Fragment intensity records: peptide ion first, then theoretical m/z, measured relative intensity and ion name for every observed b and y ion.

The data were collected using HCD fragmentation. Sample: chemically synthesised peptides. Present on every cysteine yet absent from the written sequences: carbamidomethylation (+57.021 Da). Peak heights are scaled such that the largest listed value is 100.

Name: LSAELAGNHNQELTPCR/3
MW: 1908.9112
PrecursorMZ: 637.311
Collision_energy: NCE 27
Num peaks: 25
201.123 20 b2
272.160 4 b3
401.203 16 b4
432.202 29 y3
514.287 4 b5
533.250 16 y4
568.278 3 b11++
577.772 13 y9++
585.324 2 b6
632.799 4 b12++
634.794 7 y10++
646.334 15 y5
663.304 47 y11++
698.823 89 y12++
755.365 82 y13++
775.377 10 y6
819.886 42 y14++
855.405 100 y15++
898.921 90 y16++
903.435 7 y7
1017.478 12 y8
1154.537 2 y9
1264.592 2 b12
1325.602 4 y11
1396.639 1 y12

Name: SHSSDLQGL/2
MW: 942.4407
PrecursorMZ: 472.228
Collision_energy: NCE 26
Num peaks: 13
132.102 42 y1
189.123 100 y2
225.098 15 b2
312.130 5 b3
314.140 13 b6++
317.182 7 y3
378.170 9 b7++
399.162 2 b4
406.680 14 b8++
514.189 50 b5
627.273 75 b6
755.332 90 b7
812.353 33 b8

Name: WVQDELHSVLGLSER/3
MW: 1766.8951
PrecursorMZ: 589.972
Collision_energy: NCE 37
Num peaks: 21
175.119 27 y1
286.155 12 b2
304.162 4 y2
391.194 17 y3
414.214 2 b3
499.275 30 y9++
504.278 10 y4
555.817 5 y10++
561.299 64 y5
620.338 3 y11++
674.383 61 y6
677.852 11 y12++
732.878 18 b13++
741.881 6 y13++
773.452 36 y7
791.415 10 y14++
860.484 100 y8
997.543 44 y9
1110.627 9 y10
1239.669 4 y11
1354.696 8 y12

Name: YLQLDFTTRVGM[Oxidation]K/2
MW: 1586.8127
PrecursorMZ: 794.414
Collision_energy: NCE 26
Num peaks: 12
277.155 40 b2
351.170 20 y3
405.213 80 b3
633.324 20 b5
647.843 40 b11++
656.340 100 y11++
712.882 40 y12++
808.435 40 y7
955.503 60 y8
1070.530 100 y9
1183.614 80 y10
1311.673 20 y11

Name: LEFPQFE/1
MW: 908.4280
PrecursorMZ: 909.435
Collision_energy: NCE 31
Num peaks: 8
148.060 8 y1
243.134 24 b2
295.129 8 y2
390.202 7 b3
423.187 6 y3
520.240 100 y4
615.314 8 b5
667.309 19 y5

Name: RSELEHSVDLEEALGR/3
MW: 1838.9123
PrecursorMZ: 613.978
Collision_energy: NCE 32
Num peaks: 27
175.119 6 y1
232.140 6 y2
345.224 6 y3
373.183 7 b3
376.688 78 b6++
416.262 19 y4
420.204 81 b7++
469.738 8 b8++
486.267 7 b4
527.252 100 b9++
545.304 28 y5
583.794 11 b10++
613.312 10 y11++
615.310 80 b5
648.315 15 b11++
674.347 41 y6
712.836 11 b12++
748.355 6 b13++
752.369 15 b6
787.431 43 y7
839.401 5 b7
902.458 81 y8
938.469 1 b8
1001.526 37 y9
1053.496 5 b9
1088.558 42 y10
1225.617 1 y11

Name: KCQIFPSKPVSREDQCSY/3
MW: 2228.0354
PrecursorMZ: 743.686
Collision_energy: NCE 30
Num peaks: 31
182.081 57 y1
269.113 61 y2
289.133 22 b2
339.176 4 b5++
417.191 12 b3
429.144 18 y3
530.276 37 b4
543.792 6 b9++
557.202 8 y4
620.767 43 y10++
677.344 98 b5
684.814 14 y11++
714.893 4 b12++
728.330 6 y12++
774.397 8 b6
776.857 27 y13++
779.414 4 b13++
836.927 31 b14++
850.391 22 y14++
861.429 37 b7
900.957 26 b15++
906.933 6 y15++
957.373 4 y7
970.962 12 y16++
980.972 22 b16++
989.524 27 b8
1024.488 18 b17++
1044.405 27 y8
1050.978 26 y17++
1143.474 14 y9
1240.526 100 y10